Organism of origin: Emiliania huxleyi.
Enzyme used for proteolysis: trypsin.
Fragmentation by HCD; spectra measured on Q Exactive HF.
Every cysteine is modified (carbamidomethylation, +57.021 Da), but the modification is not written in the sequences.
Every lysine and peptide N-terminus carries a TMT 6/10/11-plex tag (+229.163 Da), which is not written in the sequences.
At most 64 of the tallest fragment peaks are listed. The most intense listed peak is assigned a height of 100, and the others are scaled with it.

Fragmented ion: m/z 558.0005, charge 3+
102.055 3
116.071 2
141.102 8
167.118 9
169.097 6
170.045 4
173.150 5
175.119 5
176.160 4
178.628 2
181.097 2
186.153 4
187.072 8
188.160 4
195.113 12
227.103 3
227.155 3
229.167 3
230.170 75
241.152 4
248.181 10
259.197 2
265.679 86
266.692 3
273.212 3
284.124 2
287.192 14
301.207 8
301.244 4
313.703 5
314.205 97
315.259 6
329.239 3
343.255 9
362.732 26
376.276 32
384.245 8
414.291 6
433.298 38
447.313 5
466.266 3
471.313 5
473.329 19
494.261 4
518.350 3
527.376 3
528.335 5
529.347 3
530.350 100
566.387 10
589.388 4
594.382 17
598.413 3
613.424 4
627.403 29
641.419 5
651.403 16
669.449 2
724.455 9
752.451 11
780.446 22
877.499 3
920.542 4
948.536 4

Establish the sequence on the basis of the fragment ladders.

Charge 3+ and m/z 558.0005 put the neutral mass of the precursor at 1670.980 Da.

y series from the C-terminal end, starting value H2O + H+ (19.018):
y1 376.276: +357.258 = K(+229.16)
y2 433.298: +57.022 = G
y3 530.350: +97.052 = P
y4 627.403: +97.053 = P
y5 724.455: +97.052 = P
What is left from the last y ion to MH+: 947.53 = a gap that this step does not resolve

b series | from N-terminus | start H+ (1.007):
b1 287.192: +286.185 = G with the terminal +229.16
b2 384.245: +97.053 = P
b4 594.382: +210.137 = a gap, perhaps L/I + P
b5 651.403: +57.021 = G
b6 780.446: +129.043 = E
b7 877.499: +97.053 = P
b8 948.536: +71.037 = A

So far the sequence reads GP[210.137]GEPAPPPGK, with masses in place of the unread parts.

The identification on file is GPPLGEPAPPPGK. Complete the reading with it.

PL weighs 210.137, for the gap of 210.137.
Calculated mass 1670.976 Da; observed 1670.980 Da.

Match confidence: almost certain, 99%
Peak annotations: 530.35 = y3 | 314.21 = y4²⁺ | 265.68 = y3²⁺ | 230.17 = cleaved tag | 433.30 = y2 | 376.28 = y1 | 627.40 = y4 | 362.73 = y5²⁺ | 780.45 = b6 | 594.38 = b4 | 651.40 = b5 | 287.19 = b1 | 195.11 = internal PP | 752.45 = a6 | 566.39 = a4 | 167.12 = internal PP-CO | 724.46 = y5 | 384.25 = b2 | 187.07 = internal GE | 141.10 = internal PA-CO | 169.10 = internal PA | 494.26 = internal PPLGE | 920.54 = a8 | 948.54 = b8 | 102.06 = immonium E | 877.50 = b7 | 227.10 = internal EP | 284.12 = internal GEP | 259.20 = a1